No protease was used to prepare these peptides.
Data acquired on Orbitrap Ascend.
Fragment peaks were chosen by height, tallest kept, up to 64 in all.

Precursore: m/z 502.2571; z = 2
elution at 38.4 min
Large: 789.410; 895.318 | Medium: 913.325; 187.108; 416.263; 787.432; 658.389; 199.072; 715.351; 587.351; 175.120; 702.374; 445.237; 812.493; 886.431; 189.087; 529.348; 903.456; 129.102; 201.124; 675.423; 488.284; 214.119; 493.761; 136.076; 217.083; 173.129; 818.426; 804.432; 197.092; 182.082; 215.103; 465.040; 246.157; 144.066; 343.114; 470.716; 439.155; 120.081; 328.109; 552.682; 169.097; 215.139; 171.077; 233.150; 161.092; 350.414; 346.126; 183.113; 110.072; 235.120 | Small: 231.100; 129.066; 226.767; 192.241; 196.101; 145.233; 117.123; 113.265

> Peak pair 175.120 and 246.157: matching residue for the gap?
The match is alanine (A): gap 71.037, residue mass 71.037.

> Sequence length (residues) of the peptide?
9 amino acid residues.

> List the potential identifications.
DTEELAVAR
Match probability: 0.99
Lower-ranked matches: none in contention

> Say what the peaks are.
[(175.120, "y1"), (189.087, "a2"), (199.072, "b2-H2O"), (217.083, "b2"), (246.157, "y2"), (346.126, "b3"), (416.263, "y4"), (529.348, "y5"), (658.389, "y6"), (787.432, "y7")]

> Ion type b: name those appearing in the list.
b2 and b3.

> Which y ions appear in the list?
y1, y2, y4, y5, y6 and y7.

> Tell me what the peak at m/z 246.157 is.
m/z: 246.157 | Ion: y2 | Description: the last 2 residues (AR), charge 1+

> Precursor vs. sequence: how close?
Error +1.5 ppm vs. calculated m/z 502.2564.